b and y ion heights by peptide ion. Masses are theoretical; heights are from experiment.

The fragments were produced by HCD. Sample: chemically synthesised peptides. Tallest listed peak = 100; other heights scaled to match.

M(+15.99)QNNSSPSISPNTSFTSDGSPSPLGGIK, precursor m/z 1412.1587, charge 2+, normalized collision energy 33
147.113	15	y1
276.101	43	b2
374.240	34	y4
390.144	18	b3
504.187	39	b4
584.377	91	y6
591.219	15	b5
671.409	14	y7
768.461	100	y8
855.493	20	y9
912.515	72	y10
1027.542	24	y11
1114.574	26	y12
1215.622	41	y13
1362.690	13	y14
1449.722	16	y15
1761.865	36	y18
1848.897	28	y19

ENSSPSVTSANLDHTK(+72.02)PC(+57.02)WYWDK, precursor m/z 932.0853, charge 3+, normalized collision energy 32
147.113	28	y1
244.093	86	b2
262.140	54	y2
331.125	39	b3
399.184	10	y5(2+)
418.157	13	b4
448.219	100	y3
515.210	14	b5
611.282	48	y4
627.784	5	y8(2+)
746.838	9	y10(2+)
797.362	21	y5
1140.523	6	y18(2+)
1189.050	8	y19(2+)

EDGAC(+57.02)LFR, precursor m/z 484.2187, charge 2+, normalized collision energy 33
175.119	69	y1
245.077	5	b2
298.155	10	y4(2+)
302.098	4	b3
322.187	59	y2
333.673	3	y5(2+)
435.271	54	y3
595.302	100	y4
666.339	15	y5
723.361	53	y6
838.388	15	y7

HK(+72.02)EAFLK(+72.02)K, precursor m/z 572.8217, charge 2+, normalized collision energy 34
147.113	45	y1
338.182	64	b2
347.229	100	y2
460.313	19	y3
467.225	11	b3
504.292	2	y7(2+)
538.262	21	b4
607.381	8	y4
678.419	16	y5
685.330	47	b5
798.414	64	b6
807.461	43	y6
998.531	16	b7
1007.577	41	y7

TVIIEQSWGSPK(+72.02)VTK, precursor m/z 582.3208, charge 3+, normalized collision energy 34
147.113	23	y1
201.123	83	b2
248.160	12	y2
314.207	49	b3
322.703	12	y5(2+)
347.229	17	y3
427.292	18	b4
556.334	15	b5
644.398	63	y5
731.430	24	y6
771.425	8	b7
788.451	100	y7
974.531	17	y8
1061.563	15	y9

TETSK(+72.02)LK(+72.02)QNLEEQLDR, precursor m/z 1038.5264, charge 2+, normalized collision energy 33
175.119	50	y1
231.098	41	b2
290.146	16	y2
332.145	15	b3
403.230	13	y3
531.289	27	y4
619.293	8	b5
660.331	33	y5
732.377	5	b6
789.374	31	y6
902.458	24	y7
1016.501	56	y8
1144.559	73	y9
1344.675	100	y10
1457.759	66	y11
1657.875	9	y12
1744.908	10	y13

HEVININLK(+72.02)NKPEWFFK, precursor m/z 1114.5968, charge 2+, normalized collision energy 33
147.113	6	y1
267.109	100	b2
294.181	15	y2
366.177	62	b3
441.250	20	y3
479.261	36	b4
593.304	25	b5
627.329	15	y4
706.388	29	b6
820.431	15	b7
853.424	60	y6
933.515	13	b8
981.519	9	y7
1095.562	23	y8
1133.631	10	b9
1247.674	12	b10
1295.678	23	y9
1408.762	11	y10
1522.805	20	y11
1635.889	7	y12
1749.932	13	y13
1863.016	8	y14

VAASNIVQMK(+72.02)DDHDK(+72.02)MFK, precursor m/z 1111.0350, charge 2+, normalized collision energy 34
147.113	50	y1
171.113	46	b2
242.150	33	b3
294.181	41	y2
329.182	15	b4
425.222	33	y3
443.225	48	b5
556.309	64	b6
625.338	47	y4
740.365	46	y5
877.424	78	y6
992.451	37	y7
1107.478	47	y8
1307.594	63	y9
1438.634	63	y10
1566.693	53	y11
1665.761	100	y12
1778.845	26	y13

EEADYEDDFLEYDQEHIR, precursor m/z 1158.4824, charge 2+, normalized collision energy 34
175.119	52	y1
682.363	100	y5
960.453	54	y7
1089.496	74	y8
1202.580	78	y9
1349.648	52	y10

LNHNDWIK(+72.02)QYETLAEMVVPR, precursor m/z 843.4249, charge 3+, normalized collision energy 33
175.119	100	y1
186.124	15	y3(2+)
228.134	30	b2
272.172	49	y2
371.240	32	y3
470.309	24	y4
594.263	12	b5
601.349	33	y5
730.392	51	y6
780.342	32	b6
801.429	72	y7
893.426	44	b7
914.513	28	y8
1015.560	31	y9
1093.542	22	b8
1144.603	33	y10
1221.601	23	b9
1307.666	26	y11

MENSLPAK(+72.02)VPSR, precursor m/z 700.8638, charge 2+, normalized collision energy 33
175.119	6	y1
261.090	9	b2
262.151	1	y2
359.204	8	y3
375.133	5	b3
413.743	4	y7(2+)
458.272	3	y4
462.165	6	b4
470.285	1	y8(2+)
575.249	1	b5
729.425	3	y6
826.478	100	y7
939.562	6	y8
1026.594	6	y9
1140.637	6	y10
1269.680	1	y11